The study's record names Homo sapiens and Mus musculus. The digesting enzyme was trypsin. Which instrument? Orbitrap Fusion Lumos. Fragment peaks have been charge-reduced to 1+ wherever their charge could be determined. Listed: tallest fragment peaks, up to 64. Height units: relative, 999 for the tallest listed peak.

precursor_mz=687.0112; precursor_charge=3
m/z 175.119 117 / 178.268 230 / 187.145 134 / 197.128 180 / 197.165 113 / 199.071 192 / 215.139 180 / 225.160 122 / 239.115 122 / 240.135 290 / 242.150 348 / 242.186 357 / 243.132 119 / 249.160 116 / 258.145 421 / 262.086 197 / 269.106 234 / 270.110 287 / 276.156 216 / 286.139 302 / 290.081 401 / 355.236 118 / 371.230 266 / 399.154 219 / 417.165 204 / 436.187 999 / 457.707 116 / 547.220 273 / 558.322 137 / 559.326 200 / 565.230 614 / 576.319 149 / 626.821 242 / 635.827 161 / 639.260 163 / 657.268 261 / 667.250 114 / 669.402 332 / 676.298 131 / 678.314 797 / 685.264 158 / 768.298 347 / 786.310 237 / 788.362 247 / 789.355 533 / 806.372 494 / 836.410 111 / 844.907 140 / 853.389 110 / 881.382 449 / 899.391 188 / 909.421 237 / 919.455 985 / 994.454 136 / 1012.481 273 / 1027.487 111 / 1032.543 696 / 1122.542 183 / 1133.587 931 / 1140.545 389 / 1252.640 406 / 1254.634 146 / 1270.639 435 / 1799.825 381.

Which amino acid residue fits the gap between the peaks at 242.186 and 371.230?
For a gap of 129.044, the match is glutamate (E), with residue mass 129.043.

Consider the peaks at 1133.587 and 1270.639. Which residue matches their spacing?
Delta = 137.052; match: histidine (H) (residue mass 137.059).

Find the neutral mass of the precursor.
2058.012 Da = 3 × (m/z − 1.00728).

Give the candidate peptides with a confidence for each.
LKEASEMHTLLQLEC[Carbamidomethyl]EK
How sure: 99%
Alternatives: none

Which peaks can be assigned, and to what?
[(436.19, "y3"), (919.46, "y7"), (1133.59, "y9"), (678.31, "y5"), (1032.54, "y8"), (565.23, "y4"), (806.37, "y6"), (1270.64, "y10"), (258.15, "y2-H2O"), (1252.64, "y10-H2O"), (290.08, "int. EC[Carbamidomethyl]"), (1799.83, "y15-H2O"), (242.19, "b2"), (242.15, "int. LQ"), (547.22, "y4-H2O"), (371.23, "b3"), (788.36, "y6-H2O"), (626.82, "y10-H2O²⁺"), (909.42, "y15²⁺"), (269.11, "int. MH"), (276.16, "y2"), (417.17, "int. EASE"), (262.09, "int. EC[Carbamidomethyl]-CO"), (215.14, "int. TL"), (197.13, "int. TL-H2O"), (635.83, "y10²⁺"), (844.91, "y14²⁺"), (187.15, "int. TL-CO"), (225.16, "b2-NH3"), (239.12, "int. HT"), (243.13, "int. LE"), (355.24, "int. LLQ"), (1027.49, "b9")]